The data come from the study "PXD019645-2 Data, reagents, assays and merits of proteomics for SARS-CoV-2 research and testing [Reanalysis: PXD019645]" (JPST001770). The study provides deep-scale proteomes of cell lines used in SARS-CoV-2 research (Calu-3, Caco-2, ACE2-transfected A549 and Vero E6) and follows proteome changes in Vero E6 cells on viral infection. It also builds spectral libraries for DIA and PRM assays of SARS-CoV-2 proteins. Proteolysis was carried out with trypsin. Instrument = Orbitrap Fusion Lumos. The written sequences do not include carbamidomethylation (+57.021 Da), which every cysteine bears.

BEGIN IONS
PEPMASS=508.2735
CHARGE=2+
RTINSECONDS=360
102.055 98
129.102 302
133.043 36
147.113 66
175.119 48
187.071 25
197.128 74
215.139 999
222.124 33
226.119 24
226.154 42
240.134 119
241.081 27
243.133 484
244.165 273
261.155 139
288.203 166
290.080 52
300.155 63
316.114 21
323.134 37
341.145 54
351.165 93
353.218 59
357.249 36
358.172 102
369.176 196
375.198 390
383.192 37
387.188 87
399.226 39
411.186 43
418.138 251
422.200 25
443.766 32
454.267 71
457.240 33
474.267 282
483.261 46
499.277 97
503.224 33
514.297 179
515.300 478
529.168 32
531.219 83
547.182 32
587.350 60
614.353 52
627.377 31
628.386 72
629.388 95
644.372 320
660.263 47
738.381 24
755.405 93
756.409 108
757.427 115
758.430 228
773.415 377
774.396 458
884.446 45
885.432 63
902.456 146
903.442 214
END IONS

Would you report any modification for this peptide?
No, nothing to report.

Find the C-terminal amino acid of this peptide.
Lysine, written K.

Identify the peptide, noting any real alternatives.
LEEGLVNNK
Certainty: high, 99%

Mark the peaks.
imm E = 102.055 | y1-H2O = 129.102 | y1 = 147.113 | internal EG = 187.071 | a2 = 215.139 | b2 = 243.133 | y2 = 261.155 | internal EGL = 300.155 | internal EEG = 316.114 | y3-NH3 = 358.172 | y3 = 375.198 | internal EGLV = 399.226 | b4-H2O = 411.186 | y4-NH3 = 457.240 | y4 = 474.267 | y5 = 587.350 | y6 = 644.372 | y7 = 773.415 | y8-H2O = 884.446 | y8-NH3 = 885.432 | y8 = 902.456